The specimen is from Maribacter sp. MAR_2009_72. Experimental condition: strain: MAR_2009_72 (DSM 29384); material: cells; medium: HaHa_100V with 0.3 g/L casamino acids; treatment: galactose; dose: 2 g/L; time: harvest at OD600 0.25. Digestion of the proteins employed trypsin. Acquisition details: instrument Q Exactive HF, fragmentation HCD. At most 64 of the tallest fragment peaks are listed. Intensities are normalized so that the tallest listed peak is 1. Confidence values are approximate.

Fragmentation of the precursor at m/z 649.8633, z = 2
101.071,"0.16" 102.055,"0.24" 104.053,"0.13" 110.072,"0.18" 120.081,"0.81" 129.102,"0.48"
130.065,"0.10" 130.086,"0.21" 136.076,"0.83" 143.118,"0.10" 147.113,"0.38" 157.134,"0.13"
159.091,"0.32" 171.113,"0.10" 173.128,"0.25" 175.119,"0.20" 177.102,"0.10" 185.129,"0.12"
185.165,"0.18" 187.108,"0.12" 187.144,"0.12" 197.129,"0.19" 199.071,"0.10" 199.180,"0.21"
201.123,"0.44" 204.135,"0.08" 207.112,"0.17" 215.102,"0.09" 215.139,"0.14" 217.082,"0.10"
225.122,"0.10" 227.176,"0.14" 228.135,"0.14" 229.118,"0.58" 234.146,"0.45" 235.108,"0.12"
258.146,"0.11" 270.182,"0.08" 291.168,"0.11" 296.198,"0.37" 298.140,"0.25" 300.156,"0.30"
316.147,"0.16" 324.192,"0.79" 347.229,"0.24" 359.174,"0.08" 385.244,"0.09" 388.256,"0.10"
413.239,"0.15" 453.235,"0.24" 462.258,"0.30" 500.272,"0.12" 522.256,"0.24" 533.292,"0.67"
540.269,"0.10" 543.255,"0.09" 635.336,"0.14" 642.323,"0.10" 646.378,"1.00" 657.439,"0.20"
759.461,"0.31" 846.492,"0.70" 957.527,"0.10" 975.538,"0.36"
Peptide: (-17.03)-QIVESIIADISK
Assignment confidence: confident, 99%
Also possible: -
Formula: C58H99N13O20; Calculated monoisotopic mass: 1297.7129 Da; Error: -0.7 ppm; Matched intensity: 67%; Neutral mass: 1297.712 Da; Residues the ladder does not order: Q1-I2
Matched peaks: 101.071 is imm(Q), 102.055 is imm(E), 129.102 is y1-H2O, 130.086 is y1-NH3, 147.113 is y1, 157.134 is internal-IA-CO, 173.128 is internal-SI-CO, 185.129 is internal-IA, 197.129 is a2, 199.071 is internal-ES-H2O, 199.180 is internal-II-CO, 201.123 is internal-SI, 207.112 is b2-H2O, 217.082 is internal-ES, 225.122 is b2, 227.176 is internal-II, 229.118 is internal-VE, 234.146 is y2, 296.198 is a3, 300.156 is internal-IAD, 324.192 is b3, 347.229 is y3, 385.244 is internal-SIIA, 413.239 is internal-IIAD, 453.235 is b4, 462.258 is y4, 522.256 is b5-H2O, 533.292 is y5, 540.269 is b5, 635.336 is b6-H2O, 646.378 is y6, 759.461 is y7, 846.492 is y8, 957.527 is y9-H2O, 975.538 is y9